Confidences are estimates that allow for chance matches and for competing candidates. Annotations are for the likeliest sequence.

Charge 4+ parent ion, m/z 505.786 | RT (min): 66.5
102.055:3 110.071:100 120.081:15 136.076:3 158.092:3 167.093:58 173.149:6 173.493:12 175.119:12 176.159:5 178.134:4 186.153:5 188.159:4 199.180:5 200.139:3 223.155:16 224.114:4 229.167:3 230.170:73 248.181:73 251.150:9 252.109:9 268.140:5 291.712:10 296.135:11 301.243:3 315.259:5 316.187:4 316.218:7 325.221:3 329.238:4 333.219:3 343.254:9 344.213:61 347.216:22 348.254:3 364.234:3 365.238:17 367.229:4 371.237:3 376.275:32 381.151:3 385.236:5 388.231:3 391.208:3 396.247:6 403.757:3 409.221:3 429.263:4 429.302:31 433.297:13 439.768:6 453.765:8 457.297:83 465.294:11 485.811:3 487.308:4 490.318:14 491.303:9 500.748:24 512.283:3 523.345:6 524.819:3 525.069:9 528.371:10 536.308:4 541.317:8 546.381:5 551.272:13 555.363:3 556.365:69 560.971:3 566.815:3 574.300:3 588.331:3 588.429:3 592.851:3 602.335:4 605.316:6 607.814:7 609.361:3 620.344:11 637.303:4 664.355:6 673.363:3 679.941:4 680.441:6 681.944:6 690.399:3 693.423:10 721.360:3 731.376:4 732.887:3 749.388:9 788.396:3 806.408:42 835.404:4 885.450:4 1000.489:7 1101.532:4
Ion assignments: 491.303 is y2 +K(tmt)D, 620.344 is y3 +E, 749.388 is y4 +E, 806.408 is y5 +G, 1000.489 is y6 +H(cam), 500.748 is y6^2, 1101.532 is y7 +T, 551.272 is y7^2, 607.814 is y8^2 +I, 664.355 is y9^2 +I, 732.887 is y10^2 +H, 344.213 is b1 +(tmt)-N, 457.297 is b2 +L, 556.365 is b3 +V, 693.423 is b4 +H, 347.216 is b4^2, 403.757 is b5^2 +I, 602.335 is y3-H2O, 731.376 is y4-H2O, 788.396 is y5-H2O, 316.218 is a1, 429.302 is a2, 528.371 is a3, 223.155 is internal HI-CO, 224.114 is internal H(cam)G-CO, 251.150 is internal HI, 252.109 is internal H(cam)G, 268.140 is internal TH(cam)-CO, 296.135 is internal TH(cam), 364.234 is internal HII, 381.151 is internal H(cam)GE, 391.208 is internal ITH(cam)-H2O, 409.221 is internal ITH(cam), 487.308 is internal EK(tmt), 102.055 is imm. E, 110.071 is imm. H, 230.170 is tag ion
Assignment: (tmt)-NLVHIITH(cam)GEEK(tmt)D
Confidence: 0.90
Other possibilities: nothing close
Modifications: a TMT 6/10/11-plex tag on the N-terminus, carbamidomethylation on H8 and a TMT 6/10/11-plex tag on K12 | Elemental formula: C83[13C]8H148N22[15N]2O27 | Intensity explained: 59% | Backbone bonds with an ion: 11 of 12 | Observed mass: 2019.115 Da

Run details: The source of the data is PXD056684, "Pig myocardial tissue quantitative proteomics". The sample is from Sus scrofa domesticus. Sample details: strain: Large White; material: myocardial tissue. The peptides come from proteins digested with trypsin. The mass spectrometer used was Orbitrap Fusion, with HCD as the fragmentation method.